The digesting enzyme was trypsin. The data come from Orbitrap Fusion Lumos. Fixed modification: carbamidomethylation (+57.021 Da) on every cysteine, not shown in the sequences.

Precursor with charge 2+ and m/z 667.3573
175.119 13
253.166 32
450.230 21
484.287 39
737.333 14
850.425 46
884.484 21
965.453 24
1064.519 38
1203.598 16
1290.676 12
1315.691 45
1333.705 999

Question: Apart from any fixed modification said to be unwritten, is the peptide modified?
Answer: No reportable modification.

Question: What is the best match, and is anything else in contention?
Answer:
1. IRVDLASETSSR, almost certain

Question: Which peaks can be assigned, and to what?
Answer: y1 (175.119) | b2-NH3 (253.166) | y4 (450.230) | b4 (484.287) | y8 (850.425) | b8 (884.484) | y9 (965.453) | y10 (1064.519) | y11-NH3 (1203.598) | parent (1333.705)

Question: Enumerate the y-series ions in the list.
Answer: y1, y4, y8, y9 and y10.

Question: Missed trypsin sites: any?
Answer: Cleavage did not occur after R2; the total is 1.

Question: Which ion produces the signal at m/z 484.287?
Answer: m/z 484.287: b4, the first 4 residues (IRVD), charge 1+.

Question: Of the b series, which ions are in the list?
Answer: b4 and b8.